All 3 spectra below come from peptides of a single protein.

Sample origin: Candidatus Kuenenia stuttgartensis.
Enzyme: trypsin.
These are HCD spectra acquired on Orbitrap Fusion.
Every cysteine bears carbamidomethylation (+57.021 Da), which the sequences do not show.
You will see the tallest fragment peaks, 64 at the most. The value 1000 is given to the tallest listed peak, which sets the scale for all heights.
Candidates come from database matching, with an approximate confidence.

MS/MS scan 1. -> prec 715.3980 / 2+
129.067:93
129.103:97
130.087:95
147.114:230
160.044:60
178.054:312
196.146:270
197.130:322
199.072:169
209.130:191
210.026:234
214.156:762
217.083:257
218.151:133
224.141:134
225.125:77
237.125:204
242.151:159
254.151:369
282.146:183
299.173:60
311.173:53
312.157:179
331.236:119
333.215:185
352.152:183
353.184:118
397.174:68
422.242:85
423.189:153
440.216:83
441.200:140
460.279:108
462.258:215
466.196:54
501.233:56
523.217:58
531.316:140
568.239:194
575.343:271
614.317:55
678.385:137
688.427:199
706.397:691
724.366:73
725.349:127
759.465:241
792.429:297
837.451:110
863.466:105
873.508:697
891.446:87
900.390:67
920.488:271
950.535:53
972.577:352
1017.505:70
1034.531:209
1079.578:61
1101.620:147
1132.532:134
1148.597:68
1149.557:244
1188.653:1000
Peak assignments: 147.114 [y1] | 333.215 [y3] | 462.258 [y4] | 575.343 [y5] | 688.427 [y6] | 759.465 [y7] | 873.508 [y8] | 972.577 [y9] | 1101.620 [y10] | 1188.653 [y11] | 242.151 [b2] | 129.103 [y1-H2O] | 130.087 [y1-NH3] | 224.141 [b2-H2O] | 225.125 [b2-NH3] | 311.173 [b3-H2O] | 312.157 [b3-NH3] | 440.216 [b4-H2O] | 441.200 [b4-NH3] | 724.366 [b7-H2O] | 725.349 [b7-NH3] | 837.451 [b8-H2O] | 950.535 [b9-H2O] | 1079.578 [b10-H2O] | 214.156 [a2] | 706.397 [prec-H2O++] | 199.072 [int SE-H2O] | 217.083 [int SE] | 299.173 [int NAL]
Suggested sequence: QISEVNALLESVK (0.99)

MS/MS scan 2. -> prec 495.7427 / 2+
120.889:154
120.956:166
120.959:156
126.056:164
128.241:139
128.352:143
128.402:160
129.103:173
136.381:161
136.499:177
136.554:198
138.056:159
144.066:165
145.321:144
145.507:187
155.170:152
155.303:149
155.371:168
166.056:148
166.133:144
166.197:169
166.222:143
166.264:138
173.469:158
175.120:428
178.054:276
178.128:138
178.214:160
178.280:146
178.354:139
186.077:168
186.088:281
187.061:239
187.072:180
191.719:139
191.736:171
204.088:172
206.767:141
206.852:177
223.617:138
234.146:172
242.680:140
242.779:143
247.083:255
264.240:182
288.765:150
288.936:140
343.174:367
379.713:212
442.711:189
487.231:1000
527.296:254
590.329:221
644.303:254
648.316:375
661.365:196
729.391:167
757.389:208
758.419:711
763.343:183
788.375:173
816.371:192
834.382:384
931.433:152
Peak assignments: 175.120 [y1] | 648.316 [y5] | 763.343 [y6] | 834.382 [y7] | 343.174 [b3] | 527.296 [b5] | 816.371 [b7] | 788.375 [a7] | 487.231 [prec-NH3++]
Suggested sequence: RADAICER (0.99)

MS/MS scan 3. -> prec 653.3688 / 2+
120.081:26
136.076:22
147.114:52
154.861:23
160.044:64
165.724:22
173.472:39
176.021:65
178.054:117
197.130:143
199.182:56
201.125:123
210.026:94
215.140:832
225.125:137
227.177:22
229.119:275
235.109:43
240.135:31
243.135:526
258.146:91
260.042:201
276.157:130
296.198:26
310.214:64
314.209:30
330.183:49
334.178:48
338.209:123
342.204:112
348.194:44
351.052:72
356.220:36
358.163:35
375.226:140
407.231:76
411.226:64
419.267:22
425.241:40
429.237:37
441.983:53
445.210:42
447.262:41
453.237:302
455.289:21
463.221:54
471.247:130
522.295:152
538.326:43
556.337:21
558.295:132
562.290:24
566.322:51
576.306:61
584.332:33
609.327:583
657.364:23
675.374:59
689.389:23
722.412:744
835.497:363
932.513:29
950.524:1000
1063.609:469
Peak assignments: 147.114 [y1] | 276.157 [y2] | 375.226 [y3] | 522.295 [y4] | 609.327 [y5] | 722.412 [y6] | 835.497 [y7] | 950.524 [y8] | 1063.609 [y9] | 243.135 [b2] | 356.220 [b3] | 471.247 [b4] | 584.332 [b5] | 258.146 [y2-H2O] | 932.513 [y8-H2O] | 225.125 [b2-H2O] | 338.209 [b3-H2O] | 453.237 [b4-H2O] | 566.322 [b5-H2O] | 215.140 [a2] | 556.337 [a5] | 199.182 [int LI-CO] | 201.125 [int IS] | 227.177 [int LI] | 229.119 [int ID] | 235.109 [int SF] | 296.198 [int IIS-H2O] | 314.209 [int IIS] | 330.183 [int ISF-H2O] | 334.178 [int SFV] | 342.204 [int LID] | 348.194 [int ISF] | 429.237 [int DIIS] | 447.262 [int ISFV] | 455.289 [int LIDI] | 463.221 [int SFVE] | 120.081 [imm(F)]
Suggested sequence: ELIDIISFVEK (0.99)

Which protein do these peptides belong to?
Conserved hypopethical protein (KsCSTR_15790, Q1Q1P4, Kuenenia stuttgartiensis).

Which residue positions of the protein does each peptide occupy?
ELIDIISFVEK (190-200), RADAICER (512-519), QISEVNALLESVK (560-572).

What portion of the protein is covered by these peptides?
32 of 581 amino acid residues (6%).